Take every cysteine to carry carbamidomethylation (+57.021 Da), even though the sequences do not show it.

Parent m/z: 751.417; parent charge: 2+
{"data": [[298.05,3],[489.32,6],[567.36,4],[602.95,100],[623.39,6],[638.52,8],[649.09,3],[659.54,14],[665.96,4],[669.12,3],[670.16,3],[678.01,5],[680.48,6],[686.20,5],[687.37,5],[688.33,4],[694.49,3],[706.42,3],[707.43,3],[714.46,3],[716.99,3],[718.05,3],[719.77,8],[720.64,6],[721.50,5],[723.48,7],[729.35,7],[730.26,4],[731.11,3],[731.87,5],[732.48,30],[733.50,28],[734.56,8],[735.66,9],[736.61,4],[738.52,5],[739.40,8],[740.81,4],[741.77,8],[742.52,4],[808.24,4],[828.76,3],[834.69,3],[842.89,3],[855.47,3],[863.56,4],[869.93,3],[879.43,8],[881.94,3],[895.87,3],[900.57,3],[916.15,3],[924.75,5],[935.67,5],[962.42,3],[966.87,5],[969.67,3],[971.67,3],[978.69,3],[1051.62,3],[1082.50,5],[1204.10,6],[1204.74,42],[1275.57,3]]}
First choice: AIIPEVAQIM[+15.9949]ATTK
Probability correct: 0.99
Modifications: oxidation on M10 | Monoisotopic mass: 1500.8222 Da | Intensity explained: 41% | Backbone bonds with an ion: 8 of 13 | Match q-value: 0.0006 | Protein match: Glycerol-3-phosphate dehydrogenase (Tb11.02.5280, Q384S7) | Position in protein: 566-579 | Precursor neutral mass: 1500.819 Da | Order not shown by the fragments: A1-I2, P4-E5, A11-K14
Fragment matches: 567.36 (y5), 680.48 (y6), 879.43 (y8), 978.69 (y9), 1204.74 (y11), 602.95 (y11++), 659.54 (y12++), 623.39 (b6), 694.49 (b7), 935.67 (b9), 1082.50 (b10)

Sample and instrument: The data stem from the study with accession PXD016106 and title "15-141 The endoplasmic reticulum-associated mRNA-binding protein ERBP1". The sample analysed here came from Trypanosoma brucei. Experimental condition: material: bloodstream-form cells, affinity-purified protein complexes; extract: tandem affinity purification eluate. The digest was prepared with trypsin. These are CID spectra acquired on LTQ Orbitrap. Fragment tolerance: 0.5 m/z.